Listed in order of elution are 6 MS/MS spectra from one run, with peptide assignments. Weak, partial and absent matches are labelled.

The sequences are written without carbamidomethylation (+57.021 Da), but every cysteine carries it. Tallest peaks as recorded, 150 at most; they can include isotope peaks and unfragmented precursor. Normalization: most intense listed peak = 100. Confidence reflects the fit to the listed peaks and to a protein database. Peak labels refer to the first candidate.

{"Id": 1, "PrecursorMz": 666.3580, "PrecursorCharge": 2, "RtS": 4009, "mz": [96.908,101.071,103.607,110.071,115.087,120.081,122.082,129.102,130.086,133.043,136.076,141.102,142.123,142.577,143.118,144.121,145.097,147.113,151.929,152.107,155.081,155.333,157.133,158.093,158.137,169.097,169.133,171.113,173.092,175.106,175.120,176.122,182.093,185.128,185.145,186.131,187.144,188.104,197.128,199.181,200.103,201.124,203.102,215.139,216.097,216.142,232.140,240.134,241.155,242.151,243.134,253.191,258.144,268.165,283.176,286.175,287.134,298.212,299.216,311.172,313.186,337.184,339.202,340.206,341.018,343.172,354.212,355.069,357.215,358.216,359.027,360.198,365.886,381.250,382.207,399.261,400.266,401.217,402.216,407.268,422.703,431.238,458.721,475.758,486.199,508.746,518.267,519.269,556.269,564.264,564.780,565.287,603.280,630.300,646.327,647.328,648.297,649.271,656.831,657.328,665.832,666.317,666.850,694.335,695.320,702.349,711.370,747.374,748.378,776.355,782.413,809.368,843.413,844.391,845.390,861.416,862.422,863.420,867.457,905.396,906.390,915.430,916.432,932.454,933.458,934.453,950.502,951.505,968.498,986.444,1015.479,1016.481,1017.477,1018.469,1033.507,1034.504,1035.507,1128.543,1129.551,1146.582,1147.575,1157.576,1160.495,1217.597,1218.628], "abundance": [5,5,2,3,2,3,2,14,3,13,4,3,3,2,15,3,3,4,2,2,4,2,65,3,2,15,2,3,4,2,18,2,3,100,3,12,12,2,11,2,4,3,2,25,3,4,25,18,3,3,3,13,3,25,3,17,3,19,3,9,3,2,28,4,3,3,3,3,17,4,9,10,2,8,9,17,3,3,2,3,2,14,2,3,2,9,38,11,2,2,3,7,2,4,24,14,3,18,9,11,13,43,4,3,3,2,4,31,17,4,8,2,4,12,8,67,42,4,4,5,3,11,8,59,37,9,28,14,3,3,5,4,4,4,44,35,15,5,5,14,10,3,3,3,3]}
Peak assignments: no ion series assigned
Top hit: no confident match

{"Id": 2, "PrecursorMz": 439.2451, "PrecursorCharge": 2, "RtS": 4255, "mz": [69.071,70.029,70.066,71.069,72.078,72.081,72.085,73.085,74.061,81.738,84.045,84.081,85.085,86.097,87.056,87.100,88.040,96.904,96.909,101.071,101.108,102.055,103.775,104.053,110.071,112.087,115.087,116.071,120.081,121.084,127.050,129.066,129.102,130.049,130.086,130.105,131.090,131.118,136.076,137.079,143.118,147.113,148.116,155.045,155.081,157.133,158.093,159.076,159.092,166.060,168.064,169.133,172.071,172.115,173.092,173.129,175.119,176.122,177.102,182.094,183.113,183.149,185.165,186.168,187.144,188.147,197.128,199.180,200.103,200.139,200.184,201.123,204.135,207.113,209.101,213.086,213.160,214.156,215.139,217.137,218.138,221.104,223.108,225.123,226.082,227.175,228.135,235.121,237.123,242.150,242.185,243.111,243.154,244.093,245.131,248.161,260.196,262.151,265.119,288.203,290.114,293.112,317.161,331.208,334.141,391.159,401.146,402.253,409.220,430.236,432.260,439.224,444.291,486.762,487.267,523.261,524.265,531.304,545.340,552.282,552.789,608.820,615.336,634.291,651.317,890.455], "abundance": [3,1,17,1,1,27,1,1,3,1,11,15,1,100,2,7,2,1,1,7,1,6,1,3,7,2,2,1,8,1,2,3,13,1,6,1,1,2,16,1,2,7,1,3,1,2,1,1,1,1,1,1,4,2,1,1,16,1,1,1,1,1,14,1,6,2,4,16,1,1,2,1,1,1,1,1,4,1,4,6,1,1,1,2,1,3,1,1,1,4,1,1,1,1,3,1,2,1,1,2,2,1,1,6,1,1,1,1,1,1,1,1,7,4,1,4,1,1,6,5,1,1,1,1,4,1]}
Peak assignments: y1+ +R at 175.119; y2+ +S at 262.151; y3+ +F at 409.220; y4+ +N at 523.261; y5+ +Q at 651.317; b2+ +IL at 227.175; y1-NH3+ at 158.093; y5-NH3+ at 634.291; y5-H2O++ at 317.161; a2+ at 199.180; imm. Q-NH3 at 84.045; imm. L/I at 86.097; imm. N at 87.056; imm. Q at 101.071; imm. R-NH3 at 112.087; imm. F at 120.081; imm. L/I isotope at 87.100; imm. F isotope at 121.084; y1+ isotope at 176.122; a2+ isotope at 200.184; y4+ isotope at 524.265
Top hit: ILQNFSR
Confidence in the match: more likely than not, 65%

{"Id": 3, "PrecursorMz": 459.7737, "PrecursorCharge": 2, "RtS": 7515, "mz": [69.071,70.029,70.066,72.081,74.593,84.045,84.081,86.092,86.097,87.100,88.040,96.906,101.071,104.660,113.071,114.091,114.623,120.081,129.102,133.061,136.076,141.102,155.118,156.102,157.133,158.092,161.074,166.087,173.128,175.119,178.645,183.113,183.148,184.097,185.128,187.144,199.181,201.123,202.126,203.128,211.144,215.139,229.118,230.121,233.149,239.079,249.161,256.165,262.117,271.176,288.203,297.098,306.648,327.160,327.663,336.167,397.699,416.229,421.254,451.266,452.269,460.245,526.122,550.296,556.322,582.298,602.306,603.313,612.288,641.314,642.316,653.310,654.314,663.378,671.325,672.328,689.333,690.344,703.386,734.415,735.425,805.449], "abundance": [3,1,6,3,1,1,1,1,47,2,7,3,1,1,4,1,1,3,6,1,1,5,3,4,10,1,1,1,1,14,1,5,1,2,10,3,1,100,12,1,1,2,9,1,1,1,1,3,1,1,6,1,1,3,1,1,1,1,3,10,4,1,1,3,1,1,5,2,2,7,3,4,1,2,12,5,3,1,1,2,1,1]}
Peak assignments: y1+ +R at 175.119; y2+ +L at 288.203; y4+ +FD at 550.296; y5+ +L at 663.378; y6+ +A at 734.415; b2+ +AL at 185.128; b3+ +A at 256.165; y1-NH3+ at 158.092; y2-NH3+ at 271.176; a2+ at 157.133; imm. L/I at 86.097; imm. D at 88.040; imm. F at 120.081; imm. L/I isotope at 87.100
Top hit: ALALFDLR
Confidence in the match: more likely than not, 75%

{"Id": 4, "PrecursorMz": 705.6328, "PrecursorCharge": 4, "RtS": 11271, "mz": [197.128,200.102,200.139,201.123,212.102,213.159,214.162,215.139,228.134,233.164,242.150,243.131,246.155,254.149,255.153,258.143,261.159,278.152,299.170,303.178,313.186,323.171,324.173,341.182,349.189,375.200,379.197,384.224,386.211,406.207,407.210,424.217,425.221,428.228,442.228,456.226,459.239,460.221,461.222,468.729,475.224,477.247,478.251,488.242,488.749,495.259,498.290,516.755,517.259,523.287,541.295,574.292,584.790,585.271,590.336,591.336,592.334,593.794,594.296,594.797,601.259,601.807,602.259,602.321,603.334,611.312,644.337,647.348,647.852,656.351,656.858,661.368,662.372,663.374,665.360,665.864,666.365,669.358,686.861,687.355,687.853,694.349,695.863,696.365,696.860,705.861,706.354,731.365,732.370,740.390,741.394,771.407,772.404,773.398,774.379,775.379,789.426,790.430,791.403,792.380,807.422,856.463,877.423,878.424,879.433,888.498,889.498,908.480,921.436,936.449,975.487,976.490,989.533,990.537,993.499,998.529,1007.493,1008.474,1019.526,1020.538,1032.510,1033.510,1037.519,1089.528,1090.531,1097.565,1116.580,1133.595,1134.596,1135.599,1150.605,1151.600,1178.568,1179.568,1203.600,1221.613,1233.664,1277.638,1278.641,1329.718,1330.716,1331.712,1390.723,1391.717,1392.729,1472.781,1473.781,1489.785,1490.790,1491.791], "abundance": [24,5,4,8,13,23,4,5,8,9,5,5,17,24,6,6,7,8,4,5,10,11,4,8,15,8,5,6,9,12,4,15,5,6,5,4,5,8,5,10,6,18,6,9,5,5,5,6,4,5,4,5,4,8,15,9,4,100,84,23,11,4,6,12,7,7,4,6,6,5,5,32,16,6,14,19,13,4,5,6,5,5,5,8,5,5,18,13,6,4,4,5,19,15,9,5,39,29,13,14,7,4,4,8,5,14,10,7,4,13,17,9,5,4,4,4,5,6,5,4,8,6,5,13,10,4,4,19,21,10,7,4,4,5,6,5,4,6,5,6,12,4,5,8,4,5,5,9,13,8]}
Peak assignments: no ion series assigned
Top hit: unknown

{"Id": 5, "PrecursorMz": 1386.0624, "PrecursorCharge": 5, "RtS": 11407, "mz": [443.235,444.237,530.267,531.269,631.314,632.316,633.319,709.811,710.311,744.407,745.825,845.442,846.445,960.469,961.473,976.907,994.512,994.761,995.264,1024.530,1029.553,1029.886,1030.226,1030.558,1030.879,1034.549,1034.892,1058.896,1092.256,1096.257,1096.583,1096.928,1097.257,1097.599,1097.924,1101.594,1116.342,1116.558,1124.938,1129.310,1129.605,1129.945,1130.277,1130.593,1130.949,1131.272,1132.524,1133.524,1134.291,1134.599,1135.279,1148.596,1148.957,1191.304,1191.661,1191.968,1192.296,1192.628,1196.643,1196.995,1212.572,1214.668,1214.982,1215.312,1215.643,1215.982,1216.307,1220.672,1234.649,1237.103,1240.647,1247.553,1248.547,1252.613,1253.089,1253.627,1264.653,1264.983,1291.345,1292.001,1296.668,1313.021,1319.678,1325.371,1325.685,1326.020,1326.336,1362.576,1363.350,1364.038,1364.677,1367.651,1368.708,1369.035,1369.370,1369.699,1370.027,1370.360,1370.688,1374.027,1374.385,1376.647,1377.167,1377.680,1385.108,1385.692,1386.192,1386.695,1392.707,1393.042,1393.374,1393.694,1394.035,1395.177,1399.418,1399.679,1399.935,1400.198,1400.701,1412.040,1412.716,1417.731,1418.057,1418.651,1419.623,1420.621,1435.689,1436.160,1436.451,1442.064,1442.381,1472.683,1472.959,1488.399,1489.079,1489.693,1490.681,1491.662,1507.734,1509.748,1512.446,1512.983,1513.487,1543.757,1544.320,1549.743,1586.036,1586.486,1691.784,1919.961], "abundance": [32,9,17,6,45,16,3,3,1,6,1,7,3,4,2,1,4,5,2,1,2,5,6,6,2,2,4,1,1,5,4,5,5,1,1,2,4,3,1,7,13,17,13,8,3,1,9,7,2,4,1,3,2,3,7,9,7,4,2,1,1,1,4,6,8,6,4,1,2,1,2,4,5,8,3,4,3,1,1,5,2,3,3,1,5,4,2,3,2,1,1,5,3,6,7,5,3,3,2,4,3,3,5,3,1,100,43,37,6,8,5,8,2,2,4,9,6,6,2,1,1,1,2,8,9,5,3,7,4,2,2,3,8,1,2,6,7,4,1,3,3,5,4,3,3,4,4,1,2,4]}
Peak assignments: no ion series assigned
Top hit: no peptide assigned

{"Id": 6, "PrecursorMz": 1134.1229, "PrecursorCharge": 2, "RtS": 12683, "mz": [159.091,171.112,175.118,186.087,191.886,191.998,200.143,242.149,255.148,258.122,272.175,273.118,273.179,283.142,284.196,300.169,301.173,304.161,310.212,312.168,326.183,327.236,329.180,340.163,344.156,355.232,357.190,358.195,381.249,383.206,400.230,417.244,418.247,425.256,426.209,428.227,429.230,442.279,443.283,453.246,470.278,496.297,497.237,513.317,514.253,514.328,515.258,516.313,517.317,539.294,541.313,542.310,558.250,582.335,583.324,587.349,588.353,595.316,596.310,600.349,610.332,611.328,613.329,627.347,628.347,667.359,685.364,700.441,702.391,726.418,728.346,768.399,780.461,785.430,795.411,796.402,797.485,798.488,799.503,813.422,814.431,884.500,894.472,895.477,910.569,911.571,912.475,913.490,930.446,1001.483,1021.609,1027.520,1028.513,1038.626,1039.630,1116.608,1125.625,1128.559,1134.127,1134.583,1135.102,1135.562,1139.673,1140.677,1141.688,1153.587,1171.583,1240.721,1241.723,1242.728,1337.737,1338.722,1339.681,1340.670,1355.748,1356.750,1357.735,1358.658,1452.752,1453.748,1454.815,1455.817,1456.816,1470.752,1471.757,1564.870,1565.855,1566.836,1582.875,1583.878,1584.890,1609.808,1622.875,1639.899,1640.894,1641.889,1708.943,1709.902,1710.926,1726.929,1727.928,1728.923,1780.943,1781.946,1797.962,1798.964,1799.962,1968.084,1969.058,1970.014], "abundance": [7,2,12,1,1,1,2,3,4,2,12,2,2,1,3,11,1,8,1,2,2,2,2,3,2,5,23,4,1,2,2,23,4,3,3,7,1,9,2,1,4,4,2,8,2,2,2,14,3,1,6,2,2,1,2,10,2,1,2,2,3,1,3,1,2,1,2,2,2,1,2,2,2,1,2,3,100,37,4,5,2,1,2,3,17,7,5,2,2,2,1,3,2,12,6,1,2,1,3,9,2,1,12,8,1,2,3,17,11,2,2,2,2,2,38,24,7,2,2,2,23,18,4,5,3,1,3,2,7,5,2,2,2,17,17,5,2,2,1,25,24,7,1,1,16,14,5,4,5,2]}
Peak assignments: no ion series assigned
Top hit: no peptide assigned

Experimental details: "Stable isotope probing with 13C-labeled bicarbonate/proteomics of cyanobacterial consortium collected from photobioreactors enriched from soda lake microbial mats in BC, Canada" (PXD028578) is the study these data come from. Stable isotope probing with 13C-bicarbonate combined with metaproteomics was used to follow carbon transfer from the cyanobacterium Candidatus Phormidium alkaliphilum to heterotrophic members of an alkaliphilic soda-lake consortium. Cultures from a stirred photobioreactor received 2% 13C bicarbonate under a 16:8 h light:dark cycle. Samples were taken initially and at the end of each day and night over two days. Recorded for this sample: organism: cyanobacterial consortium (Candidatus Phormidium alkaliphilum with heterotrophic bacteria); material: cell pellet; treatment: 13C-bicarbonate (2% 13C); setting: stirred photobioreactor, 16:8 h light:dark. The protein sample was treated with trypsin for digestion. Fragmentation by HCD; spectra measured on Q Exactive.